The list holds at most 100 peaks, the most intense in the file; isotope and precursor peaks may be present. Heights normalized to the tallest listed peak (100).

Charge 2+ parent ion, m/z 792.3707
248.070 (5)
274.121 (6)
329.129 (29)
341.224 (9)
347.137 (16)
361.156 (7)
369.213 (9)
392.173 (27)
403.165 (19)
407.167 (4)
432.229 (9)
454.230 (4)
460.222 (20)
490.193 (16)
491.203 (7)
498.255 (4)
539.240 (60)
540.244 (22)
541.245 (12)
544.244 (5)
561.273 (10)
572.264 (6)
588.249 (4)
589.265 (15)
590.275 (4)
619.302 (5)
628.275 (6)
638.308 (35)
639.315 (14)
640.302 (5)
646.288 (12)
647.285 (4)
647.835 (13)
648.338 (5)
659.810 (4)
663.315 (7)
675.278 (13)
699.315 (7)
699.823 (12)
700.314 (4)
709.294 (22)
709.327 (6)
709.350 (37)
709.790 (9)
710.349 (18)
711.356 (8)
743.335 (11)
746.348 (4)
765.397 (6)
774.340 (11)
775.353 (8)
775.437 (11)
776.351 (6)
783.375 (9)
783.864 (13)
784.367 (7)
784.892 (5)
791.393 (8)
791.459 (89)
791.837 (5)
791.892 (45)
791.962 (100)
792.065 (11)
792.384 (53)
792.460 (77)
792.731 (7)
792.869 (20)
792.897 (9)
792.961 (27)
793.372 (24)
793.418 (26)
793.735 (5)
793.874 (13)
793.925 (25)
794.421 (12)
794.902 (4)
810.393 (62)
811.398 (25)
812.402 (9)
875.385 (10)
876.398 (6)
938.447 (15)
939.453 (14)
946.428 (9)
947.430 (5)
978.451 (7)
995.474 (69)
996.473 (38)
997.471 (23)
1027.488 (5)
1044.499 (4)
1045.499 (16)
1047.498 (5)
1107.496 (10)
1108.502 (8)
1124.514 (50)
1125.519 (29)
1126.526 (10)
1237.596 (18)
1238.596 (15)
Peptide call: VSC[+57.0215]LEGQTAVFGC[+57.0215]R - 0.99
Backbone bonds with an ion: 10 of 13
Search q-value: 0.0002
Precursor neutral mass: 1582.727 Da
Order not fixed by the main ion series: V1-S2, G12-R14
Peaks accounted for:
mz,ion
392.173,y3 +GC[+57.0215]R
539.240,y4 +F
638.308,y5 +V
709.350,y6 +A
810.393,y7 +T
938.447,y8 +Q
995.474,y9 +G
1124.514,y10 +E
1237.596,y11 +L
619.302,y11++
699.315,y12++ +C[+57.0215]
347.137,b3 +VSC[+57.0215]
460.222,b4 +L
589.265,b5 +E
646.288,b6 +G
774.340,b7 +Q
875.385,b8 +T
946.428,b9 +A
1045.499,b10 +V
978.451,y9-NH3
1107.496,y10-NH3
329.129,b3-H2O
628.275,b6-H2O
1027.488,b10-H2O
432.229,a4
561.273,a5
746.348,a7
783.864,prec-NH3++
248.070,internal SC[+57.0215]
274.121,internal C[+57.0215]L
361.156,internal SC[+57.0215]L
403.165,internal C[+57.0215]LE
490.193,internal SC[+57.0215]LE
540.244,y4 isotope
541.245,y4 2nd isotope
639.315,y5 isotope
699.823,y12++ isotope
710.349,y6 isotope
711.356,y6 2nd isotope
784.367,prec-NH3++ isotope
811.398,y7 isotope
812.402,y7 2nd isotope
939.453,y8 isotope
947.430,b9 isotope
996.473,y9 isotope
997.471,y9 2nd isotope
1108.502,y10-NH3 isotope
1125.519,y10 isotope
1126.526,y10 2nd isotope
1238.596,y11 isotope

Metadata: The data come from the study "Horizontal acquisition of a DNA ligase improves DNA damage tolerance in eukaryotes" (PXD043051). The sample under study is from Adineta vaga. Recorded for this sample: material: whole animal soluble protein extract. Enzyme used for proteolysis: trypsin. Acquisition instrument: timsTOF Pro.